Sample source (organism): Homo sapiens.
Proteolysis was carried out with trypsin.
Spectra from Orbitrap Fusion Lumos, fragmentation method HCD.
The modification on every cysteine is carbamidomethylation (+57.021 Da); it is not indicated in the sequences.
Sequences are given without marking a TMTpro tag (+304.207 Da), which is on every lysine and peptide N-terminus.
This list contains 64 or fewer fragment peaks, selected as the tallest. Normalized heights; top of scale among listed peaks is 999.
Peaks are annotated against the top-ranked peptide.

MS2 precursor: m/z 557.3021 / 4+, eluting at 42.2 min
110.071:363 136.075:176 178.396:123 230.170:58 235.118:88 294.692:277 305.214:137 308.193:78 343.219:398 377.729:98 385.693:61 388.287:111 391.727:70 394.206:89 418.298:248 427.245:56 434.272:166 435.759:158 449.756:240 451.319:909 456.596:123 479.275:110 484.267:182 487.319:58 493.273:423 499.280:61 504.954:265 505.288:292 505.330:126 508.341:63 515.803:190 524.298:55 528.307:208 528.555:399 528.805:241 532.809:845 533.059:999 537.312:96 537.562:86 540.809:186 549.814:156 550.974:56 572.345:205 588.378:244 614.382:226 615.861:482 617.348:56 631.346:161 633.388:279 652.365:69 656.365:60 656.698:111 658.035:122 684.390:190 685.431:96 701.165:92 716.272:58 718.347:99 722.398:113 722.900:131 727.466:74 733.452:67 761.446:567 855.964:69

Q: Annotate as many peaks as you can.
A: 451.319 -> y1+ +K | 588.378 -> y2+ +H | 294.692 -> y2++ | 685.431 -> y3+ +P | 343.219 -> y3++ | 418.298 -> b1+ +I | 505.330 -> b2+ +S | 633.388 -> b3+ +Q | 761.446 -> b4+ +Q | 449.756 -> b5++ +H | 493.273 -> b6++ +S | 549.814 -> b7++ +I | 631.346 -> b8++ +Y | 377.729 -> y4-H3PO4++ | 434.272 -> y5-H3PO4++ | 515.803 -> y6-H3PO4++ | 572.345 -> y7-H3PO4++ | 615.861 -> y8-H3PO4++ | 684.390 -> y9-H3PO4++ | 855.964 -> y12-H3PO4++ | 487.319 -> b2-H2O+ | 484.267 -> b6-H2O++ | 540.809 -> b7-H2O++ | 722.398 -> b10-H3PO4++ | 733.452 -> a4+ | 532.809 -> precursor-H3PO4++++ | 235.118 -> int PH | 110.071 -> imm(H) | 136.075 -> imm(Y) | 305.214 -> intact tag | 533.059 -> precursor-H3PO4++++ M+1 | 722.900 -> b10-H3PO4++ M+1

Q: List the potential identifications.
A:
1. ISQQHSIYIS[Phospho]PHK: 0.99

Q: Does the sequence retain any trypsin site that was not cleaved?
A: No missed sites.

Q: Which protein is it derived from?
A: Retinoblastoma-like protein 1 (RBL1, P28749), residues 979 to 991.

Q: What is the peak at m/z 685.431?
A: What appears at m/z 685.431 is y3+, namely the last 3 residues (PHK), charge 1+.

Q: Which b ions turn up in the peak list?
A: b1, b2, b3, b4, b5, b6, b7 and b8.